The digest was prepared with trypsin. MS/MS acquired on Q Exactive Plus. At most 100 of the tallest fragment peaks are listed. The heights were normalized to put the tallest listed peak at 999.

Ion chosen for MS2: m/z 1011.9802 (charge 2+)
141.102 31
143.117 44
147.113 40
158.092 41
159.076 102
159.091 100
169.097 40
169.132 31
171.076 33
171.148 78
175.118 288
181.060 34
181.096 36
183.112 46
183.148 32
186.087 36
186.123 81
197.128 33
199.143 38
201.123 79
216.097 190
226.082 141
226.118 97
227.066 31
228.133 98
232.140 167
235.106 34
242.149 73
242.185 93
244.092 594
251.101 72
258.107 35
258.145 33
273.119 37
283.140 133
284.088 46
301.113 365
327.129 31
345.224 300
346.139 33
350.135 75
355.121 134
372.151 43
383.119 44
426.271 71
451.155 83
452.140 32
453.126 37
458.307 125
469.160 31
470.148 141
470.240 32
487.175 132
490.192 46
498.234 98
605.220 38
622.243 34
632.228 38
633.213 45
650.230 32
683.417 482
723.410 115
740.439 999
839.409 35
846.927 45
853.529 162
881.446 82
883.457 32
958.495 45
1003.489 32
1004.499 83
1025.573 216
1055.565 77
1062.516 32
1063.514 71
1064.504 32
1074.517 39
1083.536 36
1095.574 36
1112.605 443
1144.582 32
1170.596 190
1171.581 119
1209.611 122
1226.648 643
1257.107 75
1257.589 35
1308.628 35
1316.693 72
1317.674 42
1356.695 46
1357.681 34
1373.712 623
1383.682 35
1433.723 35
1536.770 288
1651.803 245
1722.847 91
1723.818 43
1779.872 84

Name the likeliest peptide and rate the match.
NEGADYFNSDIGPQILRN - 95%

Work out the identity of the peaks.
216.097 -> a2, 226.082 -> b2-H2O, 226.118 -> internal-PQ, 227.066 -> b2-NH3, 242.149 -> internal-QI, 244.092 -> b2, 258.107 -> internal-EGA, 273.119 -> a3, 283.140 -> internal-GPQ, 284.088 -> b3-NH3, 301.113 -> b3, 350.135 -> internal-ADY, 355.121 -> b4-NH3, 372.151 -> b4, 469.160 -> b5-H2O, 470.148 -> b5-NH3, 487.175 -> b5, 622.243 -> a6, 632.228 -> b6-H2O, 633.213 -> b6-NH3, 650.230 -> b6, 723.410 -> y6-NH3, 740.439 -> y6, 1025.573 -> y9, 1095.574 -> y10-NH3, 1112.605 -> y10, 1209.611 -> y11-NH3, 1226.648 -> y11, 1356.695 -> y12-NH3, 1373.712 -> y12, 1536.770 -> y13, 1651.803 -> y14, 1722.847 -> y15, 1779.872 -> y16

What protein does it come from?
Ribulose bisphosphate carboxylase large chain (rbcL, Q9TK52), residues 435 to 452.

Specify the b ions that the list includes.
b2, b3, b4, b5 and b6.

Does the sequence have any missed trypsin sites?
Missed cleavage count: 1; located after R17.